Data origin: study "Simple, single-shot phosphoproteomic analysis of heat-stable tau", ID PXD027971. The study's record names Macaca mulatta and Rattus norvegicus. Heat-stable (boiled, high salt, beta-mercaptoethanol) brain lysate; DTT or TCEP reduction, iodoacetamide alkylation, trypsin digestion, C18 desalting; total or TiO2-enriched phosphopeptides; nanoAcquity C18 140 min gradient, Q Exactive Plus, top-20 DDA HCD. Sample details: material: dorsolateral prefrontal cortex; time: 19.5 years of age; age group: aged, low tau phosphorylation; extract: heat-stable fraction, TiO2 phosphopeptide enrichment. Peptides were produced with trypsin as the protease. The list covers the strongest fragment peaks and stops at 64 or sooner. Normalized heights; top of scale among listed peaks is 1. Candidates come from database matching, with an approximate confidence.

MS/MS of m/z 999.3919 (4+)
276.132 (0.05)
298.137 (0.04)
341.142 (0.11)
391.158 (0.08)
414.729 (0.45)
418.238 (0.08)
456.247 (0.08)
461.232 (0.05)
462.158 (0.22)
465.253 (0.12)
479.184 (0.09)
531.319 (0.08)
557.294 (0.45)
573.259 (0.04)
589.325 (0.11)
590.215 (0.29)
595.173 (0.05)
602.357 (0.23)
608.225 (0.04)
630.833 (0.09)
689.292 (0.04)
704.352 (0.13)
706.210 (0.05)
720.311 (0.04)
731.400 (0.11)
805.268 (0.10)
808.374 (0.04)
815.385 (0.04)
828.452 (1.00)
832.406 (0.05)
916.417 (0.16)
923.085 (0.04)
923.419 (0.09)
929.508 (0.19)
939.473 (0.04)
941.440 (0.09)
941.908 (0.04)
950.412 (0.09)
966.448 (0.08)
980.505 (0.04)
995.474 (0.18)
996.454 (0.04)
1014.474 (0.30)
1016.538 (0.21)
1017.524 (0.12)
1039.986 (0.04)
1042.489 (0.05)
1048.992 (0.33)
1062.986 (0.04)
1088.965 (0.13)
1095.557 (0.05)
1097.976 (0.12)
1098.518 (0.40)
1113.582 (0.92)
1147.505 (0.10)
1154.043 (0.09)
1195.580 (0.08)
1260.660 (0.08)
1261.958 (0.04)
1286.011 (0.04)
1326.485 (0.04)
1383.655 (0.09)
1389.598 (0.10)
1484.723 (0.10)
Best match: GFADSLEQTNHEKDS[+79.9663]ESS[+79.9663]NDDTS[+79.9663]FPSTPEAIKDR - 0.05; else GFADSLEQTNHEKDS[+79.9663]ES[+79.9663]SNDDTS[+79.9663]FPSTPEAIKDR - 0.05; else GFADSLEQTNHEKDSES[+79.9663]S[+79.9663]NDDTS[+79.9663]FPSTPEAIKDR - 0.05; else GFADSLEQTNHEKDS[+79.9663]ES[+79.9663]S[+79.9663]NDDTSFPSTPEAIKDR - 0.05
Localization is not certain.
Measured neutral mass: 3993.538 Da
Peak labels for the leading candidate:
y7: 828.452
y10: 1113.582
y10++: 557.294
y7++: 414.729
y5: 602.357
y9: 1016.538
y8++: 465.253
y6: 731.400
y11++: 630.833
y11: 1260.660
y4: 531.319
y8-H2O++: 456.247
y3: 418.238
b4: 391.158
b3: 276.132
b6-H2O: 573.259
int(PEA): 298.137
b7: 720.311